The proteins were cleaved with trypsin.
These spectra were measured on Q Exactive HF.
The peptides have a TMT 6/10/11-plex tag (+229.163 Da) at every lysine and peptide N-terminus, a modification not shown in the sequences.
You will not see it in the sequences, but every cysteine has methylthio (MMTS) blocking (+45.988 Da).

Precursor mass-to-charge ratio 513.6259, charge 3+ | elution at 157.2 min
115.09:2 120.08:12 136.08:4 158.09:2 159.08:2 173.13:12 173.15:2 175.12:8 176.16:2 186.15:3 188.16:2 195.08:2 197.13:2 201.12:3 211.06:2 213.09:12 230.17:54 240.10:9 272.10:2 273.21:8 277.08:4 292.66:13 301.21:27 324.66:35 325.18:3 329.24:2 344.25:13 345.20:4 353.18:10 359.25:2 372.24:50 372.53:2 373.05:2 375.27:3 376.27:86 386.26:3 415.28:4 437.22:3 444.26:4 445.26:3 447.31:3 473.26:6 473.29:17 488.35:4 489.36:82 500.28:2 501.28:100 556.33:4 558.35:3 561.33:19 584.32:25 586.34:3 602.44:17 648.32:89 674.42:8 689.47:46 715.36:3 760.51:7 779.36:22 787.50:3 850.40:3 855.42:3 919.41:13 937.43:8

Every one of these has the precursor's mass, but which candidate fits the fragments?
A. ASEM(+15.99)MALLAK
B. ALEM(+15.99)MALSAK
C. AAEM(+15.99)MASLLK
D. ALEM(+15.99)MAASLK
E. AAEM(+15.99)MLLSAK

Candidate C, AAEM(+15.99)MASLLK. b and y ions matched to peaks: 3 for A, 3 for B, 13 for C, 3 for D and 9 for E.

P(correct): 99%
Identified fragments:
- 376.27: y1
- 489.36: y2
- 602.44: y3
- 689.47: y4
- 760.51: y5
- 584.32: y8²⁺
- 301.21: b1
- 372.24: b2
- 501.28: b3
- 648.32: b4
- 779.36: b5
- 850.40: b6
- 937.43: b7
- 359.25: y1-NH3
- 715.36: b5-CH4SO
- 919.41: b7-H2O
- 273.21: a1
- 344.25: a2
- 473.29: a3
- 159.08: AS internal
- 173.13: SL-CO internal
- 201.12: SL internal
- 277.08: EM(+15.99) internal
- 230.17: intact tag